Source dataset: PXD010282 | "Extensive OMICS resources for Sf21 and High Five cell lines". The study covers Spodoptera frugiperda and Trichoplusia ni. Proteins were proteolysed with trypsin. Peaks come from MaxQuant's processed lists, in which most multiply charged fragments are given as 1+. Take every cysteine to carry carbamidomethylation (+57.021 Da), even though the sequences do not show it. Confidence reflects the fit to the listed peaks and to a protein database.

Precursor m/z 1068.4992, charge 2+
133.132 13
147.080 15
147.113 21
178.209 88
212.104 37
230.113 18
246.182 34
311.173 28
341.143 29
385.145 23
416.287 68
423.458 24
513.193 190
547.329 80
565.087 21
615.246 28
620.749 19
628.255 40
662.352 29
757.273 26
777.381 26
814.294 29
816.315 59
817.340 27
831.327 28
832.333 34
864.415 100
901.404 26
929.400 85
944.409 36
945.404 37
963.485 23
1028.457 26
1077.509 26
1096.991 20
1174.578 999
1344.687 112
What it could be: {"QTENGFDGIPNVSDDMGIVK": "99%"}
Theoretical neutral mass: 2134.9841 Da
Precursor mass error: -0.1 ppm
Intensity explained: 77%
Backbone bonds with an ion: 11 of 19
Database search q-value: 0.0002
Species: Trichoplusia ni
Fragment assignments: 1174.578 y11; 513.193 b5-17; 1344.687 y13; 864.415 y8; 547.329 y5; 416.287 y4; 628.255 internal PNVSDD; 945.404 b9-17; 212.104 b2-18; 944.409 b9-18; 246.182 y2; 662.352 y6; 341.143 b3-18; 831.327 b8-18; 311.173 internal PNV; 777.381 y7; 963.485 y9; 147.113 y1; 230.113 b2